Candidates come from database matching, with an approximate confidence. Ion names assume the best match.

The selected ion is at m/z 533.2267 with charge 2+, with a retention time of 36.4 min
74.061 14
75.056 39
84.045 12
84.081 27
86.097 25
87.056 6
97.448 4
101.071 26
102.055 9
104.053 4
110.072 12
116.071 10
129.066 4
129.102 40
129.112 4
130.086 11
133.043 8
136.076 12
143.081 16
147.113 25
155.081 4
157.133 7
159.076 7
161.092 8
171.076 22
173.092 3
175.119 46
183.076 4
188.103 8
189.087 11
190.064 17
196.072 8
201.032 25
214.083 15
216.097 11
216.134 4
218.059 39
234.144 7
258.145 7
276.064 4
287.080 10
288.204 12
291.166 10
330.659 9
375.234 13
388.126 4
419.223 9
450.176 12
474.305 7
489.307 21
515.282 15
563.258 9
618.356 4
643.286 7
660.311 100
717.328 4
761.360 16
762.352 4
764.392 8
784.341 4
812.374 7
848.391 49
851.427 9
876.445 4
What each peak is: 74.061 imm. T | 86.097 imm. L/I | 129.112 imm. R | 133.043 imm. C(cam) | 175.119 y1 | 190.064 a2 | 218.059 b2 | 287.080 b3-18 | 330.659 y5(2+) | 388.126 b4-18 | 450.176 y3 | 563.258 y4 | 643.286 y5-17 | 660.311 y5 | 761.360 y6 | 848.391 y7
Sequences that fit:
- GC[Carbamidomethyl]STPLC[Carbamidomethyl]DR (confidence 0.99)
PTMs: carbamidomethylation on C2 and carbamidomethylation on C7
Bonds covered: 6 of 8
Protein match: Fatty acid CoA ligase Acsl3 (Acsl3, Q9CZW4)
Protein's organism: Mus musculus

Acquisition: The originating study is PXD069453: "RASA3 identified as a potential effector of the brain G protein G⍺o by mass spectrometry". The sample under study is from Mus musculus. Sample conditions: material: whole brain lysate immunoprecipitate; treatment: anti-Gαo IP, GTPγS; dose: 100 µM nucleotide; extract: gel plug in-gel tryptic digest. Proteins were proteolysed with trypsin. Precursors were fragmented using HCD; instrument: Q Exactive Plus.